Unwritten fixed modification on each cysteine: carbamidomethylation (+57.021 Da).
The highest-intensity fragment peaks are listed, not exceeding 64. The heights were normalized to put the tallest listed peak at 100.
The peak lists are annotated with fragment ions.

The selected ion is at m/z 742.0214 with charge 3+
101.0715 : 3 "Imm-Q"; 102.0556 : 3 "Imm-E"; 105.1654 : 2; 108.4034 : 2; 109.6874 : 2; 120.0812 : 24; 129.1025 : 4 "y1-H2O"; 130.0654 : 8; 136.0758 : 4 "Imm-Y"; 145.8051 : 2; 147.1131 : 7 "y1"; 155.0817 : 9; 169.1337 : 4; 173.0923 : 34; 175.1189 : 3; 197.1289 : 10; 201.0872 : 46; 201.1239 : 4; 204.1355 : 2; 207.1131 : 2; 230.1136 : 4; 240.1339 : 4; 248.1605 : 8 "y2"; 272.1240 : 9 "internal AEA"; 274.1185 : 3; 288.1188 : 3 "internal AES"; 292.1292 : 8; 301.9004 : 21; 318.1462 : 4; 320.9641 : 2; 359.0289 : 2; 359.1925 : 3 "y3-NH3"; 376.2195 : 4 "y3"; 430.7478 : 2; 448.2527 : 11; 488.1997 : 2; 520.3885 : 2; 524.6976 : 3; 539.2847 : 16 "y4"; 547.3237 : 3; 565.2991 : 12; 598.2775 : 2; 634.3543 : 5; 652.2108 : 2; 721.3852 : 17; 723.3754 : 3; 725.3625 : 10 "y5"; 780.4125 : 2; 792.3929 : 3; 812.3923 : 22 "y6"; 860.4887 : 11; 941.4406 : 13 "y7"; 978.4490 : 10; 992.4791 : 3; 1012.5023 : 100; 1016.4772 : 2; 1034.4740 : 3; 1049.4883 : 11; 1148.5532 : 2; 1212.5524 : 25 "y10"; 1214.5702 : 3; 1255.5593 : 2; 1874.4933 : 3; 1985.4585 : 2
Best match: [Acetyl]-EEIAQRSRAEAESWYQTK
Est. probability: 90%
Competing matches: none close
Mods: acetylation on the N-terminus | Calculated monoisotopic mass: 2223.0556 Da | Neutral mass: 2223.042 Da | Order taken from the database: E1-R8, A9-A11

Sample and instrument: The sample was prepared from Homo sapiens. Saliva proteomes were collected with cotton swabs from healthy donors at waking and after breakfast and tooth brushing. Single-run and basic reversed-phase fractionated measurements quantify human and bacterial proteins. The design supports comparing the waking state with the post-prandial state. Recorded for this sample: material: saliva; clinical group: healthy; fraction: 4. Fragmentation was done with HCD.